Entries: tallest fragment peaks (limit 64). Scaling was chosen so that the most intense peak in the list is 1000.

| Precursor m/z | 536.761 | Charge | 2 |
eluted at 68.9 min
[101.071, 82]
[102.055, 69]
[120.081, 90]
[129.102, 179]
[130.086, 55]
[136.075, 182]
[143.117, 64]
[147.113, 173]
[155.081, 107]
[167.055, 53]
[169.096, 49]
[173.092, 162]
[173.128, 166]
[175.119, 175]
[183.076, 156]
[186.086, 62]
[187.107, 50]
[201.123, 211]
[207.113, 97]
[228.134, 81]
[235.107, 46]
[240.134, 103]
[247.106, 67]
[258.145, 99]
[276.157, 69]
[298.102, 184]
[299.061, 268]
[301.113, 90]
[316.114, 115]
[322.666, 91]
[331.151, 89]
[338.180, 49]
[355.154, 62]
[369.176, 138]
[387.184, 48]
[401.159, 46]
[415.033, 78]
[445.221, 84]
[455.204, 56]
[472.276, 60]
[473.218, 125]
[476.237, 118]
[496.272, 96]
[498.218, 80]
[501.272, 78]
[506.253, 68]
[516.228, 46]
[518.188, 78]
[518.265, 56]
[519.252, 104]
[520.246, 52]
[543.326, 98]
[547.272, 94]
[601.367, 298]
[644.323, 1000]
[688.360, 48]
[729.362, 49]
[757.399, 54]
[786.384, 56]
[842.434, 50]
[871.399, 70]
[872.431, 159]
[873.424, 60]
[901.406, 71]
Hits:
1. EADLPAAEEK	almost certain, 99%
Formula: C45H73N11O19
Explained intensity: 44%
Source protein: Coproporphyrinogen-III oxidase (VC_0116, Q9KVM5)
Neutral mass: 1071.507 Da
Assigned peaks: {"102.06": "a1", "129.10": "y1-18", "130.09": "y1-17", "147.11": "y1", "173.09": "a2", "183.08": "b2-18", "240.13": "PAA internal", "258.15": "y2-18", "276.16": "y2", "298.10": "b3-18", "316.11": "b3", "322.67": "y6^2+", "369.18": "PAAE internal", "387.18": "y3-18", "476.24": "y4", "498.22": "PAAEE internal", "547.27": "y5", "644.32": "y6", "757.40": "y7", "872.43": "y8"}

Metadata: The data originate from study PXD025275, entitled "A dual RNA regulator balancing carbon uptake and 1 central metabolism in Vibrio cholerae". Organism(s): Vibrio cholerae O1 biovar El Tor str. N16961. Experimental condition: material: cell lysate immunoprecipitate; genotype: wild type with SPA-tagged vcdP over-expression plasmid; treatment: anti-FLAG pull-down; medium: LB; time: mid-log phase. Enzymatic digestion was performed using trypsin. The peptide ions were fragmented by HCD; the mass spectrometer was Q Exactive Plus.